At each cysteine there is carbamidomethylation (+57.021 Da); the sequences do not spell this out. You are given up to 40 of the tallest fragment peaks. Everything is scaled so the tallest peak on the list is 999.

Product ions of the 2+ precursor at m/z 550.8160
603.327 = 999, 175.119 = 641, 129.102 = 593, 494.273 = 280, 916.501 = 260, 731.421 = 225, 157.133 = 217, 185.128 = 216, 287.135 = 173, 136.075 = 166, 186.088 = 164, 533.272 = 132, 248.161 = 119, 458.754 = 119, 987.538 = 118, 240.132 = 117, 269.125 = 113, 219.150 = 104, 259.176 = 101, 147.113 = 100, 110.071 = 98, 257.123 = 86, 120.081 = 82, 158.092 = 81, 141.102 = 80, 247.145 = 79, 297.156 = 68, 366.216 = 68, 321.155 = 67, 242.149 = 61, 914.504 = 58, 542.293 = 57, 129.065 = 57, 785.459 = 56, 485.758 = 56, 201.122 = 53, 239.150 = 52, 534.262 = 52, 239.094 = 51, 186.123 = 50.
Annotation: 129.065 = int AG | 157.133 = a2 | 158.092 = y1-NH3 | 175.119 = y1 | 185.128 = b2 | 186.088 = int GQ | 201.122 = int VT | 242.149 = b3 | 257.123 = int AGQ | 366.216 = y6++ | 458.754 = y8++ | 485.758 = y9-NH3++ | 494.273 = y9++ | 603.327 = y5 | 731.421 = y6 | 916.501 = y8 | 987.538 = y9
Leading candidate: IAGQKPMVTR [99%]
Modifications: none | Formula: C47H85N15O13S | Mass error: +0.2 ppm | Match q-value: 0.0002 | Precursor neutral mass: 1099.617 Da

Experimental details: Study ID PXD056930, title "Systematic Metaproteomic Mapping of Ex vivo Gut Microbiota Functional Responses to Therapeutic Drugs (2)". Recorded for this sample: organism: human gut metagenome; material: feces (ex vivo cultured gut microbiota). Protease used: trypsin. Peptides were fragmented with HCD and the spectra were recorded on Orbitrap Exploris 480.